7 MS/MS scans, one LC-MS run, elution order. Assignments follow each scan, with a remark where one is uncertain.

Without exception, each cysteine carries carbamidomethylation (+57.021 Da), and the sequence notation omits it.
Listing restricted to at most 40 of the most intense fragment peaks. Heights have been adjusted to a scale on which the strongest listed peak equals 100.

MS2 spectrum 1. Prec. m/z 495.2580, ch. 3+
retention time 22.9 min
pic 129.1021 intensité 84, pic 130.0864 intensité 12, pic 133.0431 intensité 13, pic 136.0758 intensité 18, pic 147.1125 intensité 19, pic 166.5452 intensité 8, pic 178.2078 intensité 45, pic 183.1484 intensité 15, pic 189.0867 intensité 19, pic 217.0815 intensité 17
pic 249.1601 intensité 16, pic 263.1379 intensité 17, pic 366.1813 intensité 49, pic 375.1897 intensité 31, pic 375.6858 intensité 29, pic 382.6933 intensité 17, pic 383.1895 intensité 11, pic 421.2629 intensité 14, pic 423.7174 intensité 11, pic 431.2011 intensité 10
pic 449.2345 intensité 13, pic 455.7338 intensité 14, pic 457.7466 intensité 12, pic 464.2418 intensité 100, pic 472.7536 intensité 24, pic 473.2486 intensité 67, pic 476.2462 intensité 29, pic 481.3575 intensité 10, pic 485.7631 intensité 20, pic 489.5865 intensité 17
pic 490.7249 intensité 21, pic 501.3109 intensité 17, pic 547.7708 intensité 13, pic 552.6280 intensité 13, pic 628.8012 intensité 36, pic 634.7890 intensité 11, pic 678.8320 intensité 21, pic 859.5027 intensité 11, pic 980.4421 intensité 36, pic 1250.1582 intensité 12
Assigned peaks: 129.1021 y1-H2O, 980.4421 y9, 628.8012 y11++, 476.2462 y5, 490.7249 y9++, 147.1125 y1, 136.0758 Y immonium, 489.5865 precursor-NH3+++, 382.6933 y7++, 133.0431 C(cam) immonium, 130.0864 y1-NH3
Ranked matches:
1. KVYLSECKTGNGK - 90%
Matched intensity: 32%
Cleavages seen: 5 of 12

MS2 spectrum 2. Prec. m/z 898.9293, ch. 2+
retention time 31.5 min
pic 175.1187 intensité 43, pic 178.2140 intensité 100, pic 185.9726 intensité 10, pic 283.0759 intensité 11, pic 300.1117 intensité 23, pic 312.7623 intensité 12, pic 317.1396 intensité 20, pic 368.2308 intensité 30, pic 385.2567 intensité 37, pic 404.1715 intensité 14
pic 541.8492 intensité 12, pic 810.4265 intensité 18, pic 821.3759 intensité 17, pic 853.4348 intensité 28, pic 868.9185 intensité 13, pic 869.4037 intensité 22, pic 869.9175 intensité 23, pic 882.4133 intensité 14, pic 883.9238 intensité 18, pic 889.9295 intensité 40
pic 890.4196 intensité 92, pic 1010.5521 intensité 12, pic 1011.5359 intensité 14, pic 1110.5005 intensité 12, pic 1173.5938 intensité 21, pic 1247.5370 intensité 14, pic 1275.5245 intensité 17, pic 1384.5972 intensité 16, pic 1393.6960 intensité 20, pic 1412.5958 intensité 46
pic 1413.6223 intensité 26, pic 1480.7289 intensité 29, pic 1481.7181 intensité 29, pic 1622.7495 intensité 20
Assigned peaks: 890.4196 precursor-NH3++, 1412.5958 b12, 175.1187 y1, 889.9295 precursor-H2O++, 385.2567 y3, 368.2308 y3-NH3, 1480.7289 y13, 300.1117 b2-NH3, 1173.5938 y10, 1393.6960 y12, 1622.7495 b14, 317.1396 b2, 810.4265 y7, 1275.5245 b11, 404.1715 b3, 1010.5521 y9
Ranked matches:
1. CRSGYYLSSNSHPLR - 99%
Matched intensity: 55%
Cleavages seen: 8 of 14

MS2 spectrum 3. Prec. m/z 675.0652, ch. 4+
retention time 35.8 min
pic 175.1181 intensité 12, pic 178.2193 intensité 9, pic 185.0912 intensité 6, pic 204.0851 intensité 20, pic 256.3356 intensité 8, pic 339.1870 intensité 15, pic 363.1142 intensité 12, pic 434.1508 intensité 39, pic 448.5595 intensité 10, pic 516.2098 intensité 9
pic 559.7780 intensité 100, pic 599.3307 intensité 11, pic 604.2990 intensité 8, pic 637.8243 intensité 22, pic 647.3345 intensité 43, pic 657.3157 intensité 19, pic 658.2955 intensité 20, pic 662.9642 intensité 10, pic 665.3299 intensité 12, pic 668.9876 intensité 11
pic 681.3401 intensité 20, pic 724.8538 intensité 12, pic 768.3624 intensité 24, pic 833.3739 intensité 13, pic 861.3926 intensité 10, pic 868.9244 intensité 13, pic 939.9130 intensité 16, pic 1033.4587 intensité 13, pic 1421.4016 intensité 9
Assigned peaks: 559.7780 y11++, 768.3624 y16++, 637.8243 y13++, 681.3401 y14++, 339.1870 y6++, 1033.4587 b8, 833.3739 b6, 175.1181 y1, 724.8538 y15++
Ranked matches:
1. KYTYNYEAESSSGVPGTADSRSATR - 90%
Matched intensity: 44%
Cleavages seen: 9 of 24

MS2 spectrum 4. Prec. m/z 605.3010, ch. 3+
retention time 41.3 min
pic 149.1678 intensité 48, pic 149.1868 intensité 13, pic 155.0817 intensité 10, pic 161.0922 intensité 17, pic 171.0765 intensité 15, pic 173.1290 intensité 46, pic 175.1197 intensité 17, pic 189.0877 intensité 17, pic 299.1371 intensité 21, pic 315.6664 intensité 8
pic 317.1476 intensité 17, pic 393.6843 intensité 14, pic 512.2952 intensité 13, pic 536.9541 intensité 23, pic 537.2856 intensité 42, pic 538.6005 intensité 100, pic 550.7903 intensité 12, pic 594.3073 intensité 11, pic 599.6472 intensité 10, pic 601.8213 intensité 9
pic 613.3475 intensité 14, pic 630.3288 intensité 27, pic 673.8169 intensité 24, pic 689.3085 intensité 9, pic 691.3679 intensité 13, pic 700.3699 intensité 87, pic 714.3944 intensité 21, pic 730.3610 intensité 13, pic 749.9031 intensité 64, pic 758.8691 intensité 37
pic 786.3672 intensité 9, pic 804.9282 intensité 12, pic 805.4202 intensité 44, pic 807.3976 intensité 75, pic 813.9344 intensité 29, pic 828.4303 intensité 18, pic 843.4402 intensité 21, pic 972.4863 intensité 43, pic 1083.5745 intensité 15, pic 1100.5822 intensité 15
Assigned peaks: 538.6005 y14+++, 807.3976 y14++, 173.1290 a2, 758.8691 y13++, 630.3288 y5, 673.8169 y11++, 828.4303 y7, 175.1197 y1, 730.3610 y12++, 315.6664 y5++
Ranked matches:
1. SLPGICSRDPTPEQTR - 90%
Matched intensity: 35%
Cleavages seen: 7 of 15
Apparently also in the isolation window: STQVGEIKEETTSHLR (3+, m/z 605.65): 189.0877 b2, 317.1476 b3, 613.3475 y5, 714.3944 y6, 843.4402 y7, 972.4863 y8, 1100.5822 y9

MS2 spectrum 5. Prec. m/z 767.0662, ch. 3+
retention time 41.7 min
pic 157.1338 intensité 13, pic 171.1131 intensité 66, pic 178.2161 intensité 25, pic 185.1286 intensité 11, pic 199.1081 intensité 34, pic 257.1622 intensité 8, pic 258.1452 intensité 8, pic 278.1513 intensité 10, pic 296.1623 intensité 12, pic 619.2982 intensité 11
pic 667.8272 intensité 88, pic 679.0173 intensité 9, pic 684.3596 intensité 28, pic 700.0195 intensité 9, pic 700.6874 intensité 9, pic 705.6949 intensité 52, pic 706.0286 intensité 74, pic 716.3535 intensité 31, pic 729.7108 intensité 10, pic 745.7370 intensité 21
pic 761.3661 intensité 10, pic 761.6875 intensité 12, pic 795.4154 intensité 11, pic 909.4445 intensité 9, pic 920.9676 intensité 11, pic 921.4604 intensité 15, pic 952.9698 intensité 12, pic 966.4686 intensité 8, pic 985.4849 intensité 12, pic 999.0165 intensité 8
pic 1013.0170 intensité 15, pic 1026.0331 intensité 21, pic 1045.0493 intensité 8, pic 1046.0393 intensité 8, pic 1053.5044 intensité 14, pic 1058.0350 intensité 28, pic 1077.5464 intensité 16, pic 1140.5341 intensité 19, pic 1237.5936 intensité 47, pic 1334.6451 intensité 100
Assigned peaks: 706.0286 y19+++ isotope, 705.6949 y19+++, 1058.0350 y19++, 745.7370 precursor-CH4SO+++, 1026.0331 y19-CH4SO++, 1013.0170 b19++, 1053.5044 b10-NH3, 157.1338 a2, 952.9698 y17++, 920.9676 y17-CH4SO++, 795.4154 y14++, 185.1286 b2, 257.1622 y2-H2O, 258.1452 y2-NH3
Ranked matches:
1. LAPLAEDM(+15.99)RGNLRGNTEGLQK - 60%
2. something else - 40%

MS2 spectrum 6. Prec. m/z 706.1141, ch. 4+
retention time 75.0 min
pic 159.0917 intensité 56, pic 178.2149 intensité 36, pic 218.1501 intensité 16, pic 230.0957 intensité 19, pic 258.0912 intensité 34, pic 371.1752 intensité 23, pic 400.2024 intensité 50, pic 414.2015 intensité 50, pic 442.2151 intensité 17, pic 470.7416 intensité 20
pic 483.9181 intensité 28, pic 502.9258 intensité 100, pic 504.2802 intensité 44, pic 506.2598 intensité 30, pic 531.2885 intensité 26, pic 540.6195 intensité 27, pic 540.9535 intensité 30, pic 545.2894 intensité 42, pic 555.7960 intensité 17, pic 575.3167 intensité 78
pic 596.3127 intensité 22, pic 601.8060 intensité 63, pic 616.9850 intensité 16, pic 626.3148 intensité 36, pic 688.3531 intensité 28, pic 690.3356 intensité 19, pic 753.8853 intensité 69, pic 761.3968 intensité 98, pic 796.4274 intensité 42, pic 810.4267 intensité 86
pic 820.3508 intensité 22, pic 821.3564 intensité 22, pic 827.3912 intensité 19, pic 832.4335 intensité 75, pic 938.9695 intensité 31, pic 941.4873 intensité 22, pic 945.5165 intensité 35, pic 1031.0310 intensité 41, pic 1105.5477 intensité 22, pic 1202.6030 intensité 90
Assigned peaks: 502.9258 b14+++, 761.3968 y7, 1202.6030 y11, 810.4267 b15++, 575.3167 y6, 832.4335 y8, 753.8853 b14++, 601.8060 y11++, 159.0917 W immonium, 414.2015 b7++, 504.2802 y5, 1031.0310 b19++, 626.3148 b17+++, 945.5165 y9, 258.0912 int. PC, 938.9695 b17++, 540.9535 b15+++ isotope, 506.2598 b9++, 483.9181 b13+++, 540.6195 b15+++, 371.1752 int. LPC, 941.4873 y18++, 1105.5477 y10, 470.7416 b8++, 827.3912 b7, 690.3356 b6, 230.0957 int. PC-CO, 555.7960 b10++, 442.2151 int. PCLA, 218.1501 y2
Ranked matches:
1. GRQYQGHLAVTTHGLPCLAWASAQAK - 99%
Matched intensity: 81%
Cleavages seen: 15 of 25

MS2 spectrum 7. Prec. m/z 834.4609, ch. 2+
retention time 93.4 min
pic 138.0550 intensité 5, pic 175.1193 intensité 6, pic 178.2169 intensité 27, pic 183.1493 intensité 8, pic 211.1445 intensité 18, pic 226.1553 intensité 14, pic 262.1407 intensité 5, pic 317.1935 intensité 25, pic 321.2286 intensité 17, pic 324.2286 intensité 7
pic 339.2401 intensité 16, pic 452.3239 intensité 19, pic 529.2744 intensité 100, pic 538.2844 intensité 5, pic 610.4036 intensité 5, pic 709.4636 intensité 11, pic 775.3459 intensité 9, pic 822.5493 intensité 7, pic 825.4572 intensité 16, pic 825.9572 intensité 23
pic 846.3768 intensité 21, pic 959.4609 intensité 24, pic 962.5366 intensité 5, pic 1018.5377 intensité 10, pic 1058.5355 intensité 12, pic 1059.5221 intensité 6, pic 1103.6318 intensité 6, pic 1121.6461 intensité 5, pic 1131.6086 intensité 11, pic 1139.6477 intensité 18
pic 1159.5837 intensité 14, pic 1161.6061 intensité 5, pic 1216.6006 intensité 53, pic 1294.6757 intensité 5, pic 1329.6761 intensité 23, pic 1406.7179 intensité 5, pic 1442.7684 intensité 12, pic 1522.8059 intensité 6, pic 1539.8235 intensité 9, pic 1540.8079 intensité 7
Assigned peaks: 529.2744 y5, 1216.6006 y12, 317.1935 y3, 959.4609 y9, 825.9572 precursor-NH3++, 1329.6761 y13, 846.3768 y8, 452.3239 b4, 211.1445 int. PL, 1139.6477 b11, 321.2286 b3-H2O, 825.4572 precursor-H2O++, 339.2401 b3, 1159.5837 y11, 226.1553 b2, 1058.5355 y10, 1442.7684 y14, 709.4636 b7, 1539.8235 y15, 775.3459 y7, 183.1493 int. PL-CO, 822.5493 b8, 324.2286 int. PLI, 1522.8059 y15-NH3, 175.1193 y1, 1121.6461 b11-H2O
Ranked matches:
1. KPLIGTVLAMDPDAAR - 99%
Matched intensity: 82%
Cleavages seen: 12 of 15

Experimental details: Sample species: Macaca mulatta. Sample details: material: depleted plasma; health: cortical injury of primary motor cortex; time: 14 days after injury (before second infusion). Enzyme used for proteolysis: trypsin. Recorded with HCD fragmentation (instrument: Orbitrap Fusion Lumos).